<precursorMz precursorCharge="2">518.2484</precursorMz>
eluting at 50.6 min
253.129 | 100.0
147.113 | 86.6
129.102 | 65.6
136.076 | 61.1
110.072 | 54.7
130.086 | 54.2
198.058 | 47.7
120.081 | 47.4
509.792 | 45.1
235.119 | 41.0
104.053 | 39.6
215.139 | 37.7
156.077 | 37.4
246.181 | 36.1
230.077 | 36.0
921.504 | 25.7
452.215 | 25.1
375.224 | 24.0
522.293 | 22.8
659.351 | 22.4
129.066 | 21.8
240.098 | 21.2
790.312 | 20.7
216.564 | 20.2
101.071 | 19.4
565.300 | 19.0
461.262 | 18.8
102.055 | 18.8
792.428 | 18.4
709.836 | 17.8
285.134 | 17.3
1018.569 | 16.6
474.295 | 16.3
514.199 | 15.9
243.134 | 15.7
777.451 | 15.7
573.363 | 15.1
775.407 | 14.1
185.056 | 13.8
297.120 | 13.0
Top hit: DNFHFEVK
Conf.: very strong, 99%
Chemical formula: C48H66N12O14 | Calculated monoisotopic mass: 1034.4821 Da | Error: +0.1 ppm | Bonds covered: 6 of 7 | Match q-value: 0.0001 | Measured neutral mass: 1034.482 Da
Annotation: [(147.113, "y1"), (129.102, "y1-H2O"), (110.072, "H immonium"), (130.086, "y1-NH3"), (120.081, "F immonium"), (246.181, "y2"), (230.077, "b2"), (375.224, "y3"), (522.293, "y4"), (659.351, "y5"), (790.312, "b6"), (102.055, "E immonium"), (514.199, "b4")]

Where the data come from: The biological material was derived from Mus musculus. Experimental condition: strain: C57BL/10J; extract: SDS lysate, MED FASP LysC and trypsin digest. Enzymatic digestion was performed using trypsin. Fragment spectra were generated by HCD and measured on Q Exactive HF.